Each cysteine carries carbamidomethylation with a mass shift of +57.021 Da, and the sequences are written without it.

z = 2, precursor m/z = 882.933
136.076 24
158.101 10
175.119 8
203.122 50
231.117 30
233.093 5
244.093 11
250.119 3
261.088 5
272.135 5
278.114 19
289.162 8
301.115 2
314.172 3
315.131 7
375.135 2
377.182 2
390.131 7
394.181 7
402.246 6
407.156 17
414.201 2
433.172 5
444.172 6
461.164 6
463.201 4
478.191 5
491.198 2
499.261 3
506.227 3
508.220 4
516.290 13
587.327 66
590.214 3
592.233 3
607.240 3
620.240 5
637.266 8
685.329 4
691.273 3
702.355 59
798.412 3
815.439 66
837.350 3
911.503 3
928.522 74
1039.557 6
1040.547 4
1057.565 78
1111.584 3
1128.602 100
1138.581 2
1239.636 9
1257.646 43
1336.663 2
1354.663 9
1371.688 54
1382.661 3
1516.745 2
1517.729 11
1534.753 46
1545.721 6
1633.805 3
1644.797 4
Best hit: MVYNEAELLDANINR
Estimated probability: 99%
Formula: C75H121N21O26S | Monoisotopic mass: 1763.8512 Da | Protein match: Neutral ceramidase (LOC113497718, A0A7E5VXZ3) | Residues: 161-175 | Precursor neutral mass: 1763.851 Da | Stretches of unproven order: M1-V2
Fragment annotation: 175.119 is y1+, 289.162 is y2+, 402.246 is y3+, 516.290 is y4+, 587.327 is y5+, 702.355 is y6+, 815.439 is y7+, 928.522 is y8+, 1057.565 is y9+, 1128.602 is y10+, 1257.646 is y11+, 1371.688 is y12+, 1534.753 is y13+, 231.117 is b2+, 394.181 is b3+, 508.220 is b4+, 637.266 is b5+, 837.350 is b7+, 272.135 is y2-NH3+, 499.261 is y4-NH3+, 685.329 is y6-NH3+, 798.412 is y7-NH3+, 911.503 is y8-NH3+, 1039.557 is y9-H2O+, 1040.547 is y9-NH3+, 1111.584 is y10-NH3+, 1239.636 is y11-H2O+, 1354.663 is y12-NH3+, 1516.745 is y13-H2O+, 1517.729 is y13-NH3+, 491.198 is b4-NH3+, 620.240 is b5-NH3+, 691.273 is b6-NH3+, 203.122 is a2+, 244.093 is internal NE, 250.119 is internal YN-CO, 278.114 is internal YN, 301.115 is internal DAN, 314.172 is internal AEL, 315.131 is internal NEA, 377.182 is internal VYN, 407.156 is internal YNE, 414.201 is internal LDAN, 444.172 is internal NEAE, 478.191 is internal YNEA, 506.227 is internal VYNE, 136.076 is imm(Y)

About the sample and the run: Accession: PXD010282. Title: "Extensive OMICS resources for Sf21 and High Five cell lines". Organisms in this study: Spodoptera frugiperda and Trichoplusia ni. The sample: strain: High Five; material: cells; extract: tryptic peptides, high pH reversed-phase prefractionated; method: MaxQuant Andromeda peak list, HCD FTMS. Proteins were digested with trypsin. Multiply charged fragments may be listed at their singly charged m/z, since the data were charge-deconvoluted.